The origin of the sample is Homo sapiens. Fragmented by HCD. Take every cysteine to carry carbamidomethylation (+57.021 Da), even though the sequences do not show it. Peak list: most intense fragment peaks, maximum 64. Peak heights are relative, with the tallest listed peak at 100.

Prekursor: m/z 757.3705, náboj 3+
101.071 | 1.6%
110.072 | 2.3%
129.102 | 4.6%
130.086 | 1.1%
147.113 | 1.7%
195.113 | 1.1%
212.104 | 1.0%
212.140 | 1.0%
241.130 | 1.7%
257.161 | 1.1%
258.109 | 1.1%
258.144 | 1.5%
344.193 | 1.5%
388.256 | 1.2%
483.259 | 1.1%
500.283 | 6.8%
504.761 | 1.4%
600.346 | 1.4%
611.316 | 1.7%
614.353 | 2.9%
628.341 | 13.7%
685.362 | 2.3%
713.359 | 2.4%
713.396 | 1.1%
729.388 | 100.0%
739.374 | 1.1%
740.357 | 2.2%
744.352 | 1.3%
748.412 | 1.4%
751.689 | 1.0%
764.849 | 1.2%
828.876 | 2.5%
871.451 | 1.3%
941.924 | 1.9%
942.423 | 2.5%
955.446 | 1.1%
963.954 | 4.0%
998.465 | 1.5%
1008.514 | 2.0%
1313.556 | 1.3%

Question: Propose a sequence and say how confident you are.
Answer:
- KSQPNLDTCAFHEQPELQK (0.99)

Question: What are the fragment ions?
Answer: 101.071 is immonium Q; 110.072 is immonium H; 129.102 is y1-18; 130.086 is y1-17; 147.113 is y1; 257.161 is y2-18; 258.144 is y2-17; 344.193 is b3; 388.256 is y3; 504.761 is y8^2; 614.353 is y5; 744.352 is y12^2; 751.689 is precursor-17^3; 764.849 is b13^2; 828.876 is b14^2; 871.451 is y7; 941.924 is b16^2; 942.423 is b16^2 13C; 955.446 is y16-17^2; 963.954 is y16^2; 998.465 is b17^2; 1008.514 is y8

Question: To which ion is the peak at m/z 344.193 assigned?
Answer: m/z 344.193, ion b3, the first 3 residues (KSQ), charge 1+.

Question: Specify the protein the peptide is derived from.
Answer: Cystatin-S (CST4, P01036), residues 96 to 114; the same sequence is also encoded elsewhere (other genes: 2).